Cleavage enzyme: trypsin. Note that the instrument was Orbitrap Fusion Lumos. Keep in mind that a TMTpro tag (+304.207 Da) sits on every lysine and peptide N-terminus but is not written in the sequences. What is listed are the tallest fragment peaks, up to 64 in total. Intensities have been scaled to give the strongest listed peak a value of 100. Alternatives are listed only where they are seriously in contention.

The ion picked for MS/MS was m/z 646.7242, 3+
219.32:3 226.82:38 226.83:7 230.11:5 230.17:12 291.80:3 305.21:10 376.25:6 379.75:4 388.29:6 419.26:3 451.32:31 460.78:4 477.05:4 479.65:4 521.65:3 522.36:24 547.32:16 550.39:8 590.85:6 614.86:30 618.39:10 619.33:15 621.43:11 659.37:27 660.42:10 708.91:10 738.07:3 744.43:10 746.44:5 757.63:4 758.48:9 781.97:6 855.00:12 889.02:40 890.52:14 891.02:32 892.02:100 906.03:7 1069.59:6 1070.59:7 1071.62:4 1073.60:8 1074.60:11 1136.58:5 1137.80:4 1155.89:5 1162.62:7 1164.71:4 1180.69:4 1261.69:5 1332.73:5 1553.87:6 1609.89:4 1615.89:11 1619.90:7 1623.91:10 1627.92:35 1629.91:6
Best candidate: AAGDEKHVAK (almost certain)
Chemical formula: C67[13C]21H147N17[15N]6O24; Theoretical neutral mass: 1937.1516 Da; Error: -0.4 ppm; Observed mass: 1937.151 Da; Residues the ladder does not order: G3-D4, E5-K6
Fragment annotation:
mz,ion
305.21,cleaved tag
376.25,b_1
379.75,y_4(2+)
451.32,y_1
521.65,y_9(3+)
522.36,y_2
590.85,b_6(2+)
619.33,b_4
621.43,y_3
659.37,b_7(2+)
660.42,y_6(2+)
708.91,b_8(2+)
744.43,b_9(2+)
746.44,y_8(2+)
758.48,y_4
781.97,y_9(2+)
1180.69,b_6